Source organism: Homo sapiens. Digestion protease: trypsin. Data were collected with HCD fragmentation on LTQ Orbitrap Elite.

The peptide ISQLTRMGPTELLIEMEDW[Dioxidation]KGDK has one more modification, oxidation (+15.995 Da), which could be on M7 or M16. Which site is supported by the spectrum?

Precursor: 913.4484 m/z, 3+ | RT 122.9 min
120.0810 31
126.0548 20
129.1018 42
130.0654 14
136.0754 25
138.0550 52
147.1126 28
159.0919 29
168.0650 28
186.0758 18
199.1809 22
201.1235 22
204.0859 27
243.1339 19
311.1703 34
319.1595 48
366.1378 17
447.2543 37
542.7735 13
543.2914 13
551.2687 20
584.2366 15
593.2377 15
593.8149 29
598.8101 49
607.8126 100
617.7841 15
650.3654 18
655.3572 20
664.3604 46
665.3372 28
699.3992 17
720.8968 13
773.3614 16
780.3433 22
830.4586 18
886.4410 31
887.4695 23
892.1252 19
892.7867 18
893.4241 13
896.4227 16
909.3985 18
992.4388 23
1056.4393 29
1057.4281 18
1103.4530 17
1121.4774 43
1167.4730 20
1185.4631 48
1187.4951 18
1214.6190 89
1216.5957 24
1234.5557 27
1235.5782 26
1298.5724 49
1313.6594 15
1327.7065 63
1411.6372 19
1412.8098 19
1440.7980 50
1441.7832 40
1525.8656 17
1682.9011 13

So it is M16: ISQLTRMGPTELLIEM[Oxidation]EDW[Dioxidation]KGDK. The evidence from b11++ at 607.8126, b11+ at 1214.6190 and b12+ at 1327.7065 fits M16 and not M7.

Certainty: 0.85
What each peak is:
- 129.1018: y1-H2O+
- 147.1126: y1+
- 159.0919: immonium W
- 201.1235: b2+
- 243.1339: internal EL
- 311.1703: b3-H2O+
- 319.1595: y3+
- 447.2543: y4+
- 543.2914: b10++
- 584.2366: y9-H2O++
- 593.2377: y9++
- 598.8101: b11-H2O++
- 607.8126: b11++
- 655.3572: b12-H2O++
- 664.3604: b12++
- 665.3372: y5+
- 720.8968: b13++
- 780.3433: y6+
- 830.4586: b7+
- 887.4695: b8+
- 909.3985: y7+
- 1056.4393: y8+
- 1121.4774: y9-CH4SO+
- 1167.4730: y9-H2O+
- 1185.4631: y9+
- 1214.6190: b11+
- 1234.5557: y10-CH4SO+
- 1298.5724: y10+
- 1327.7065: b12+
- 1411.6372: y11+
- 1440.7980: b13+
- 1682.9011: b15+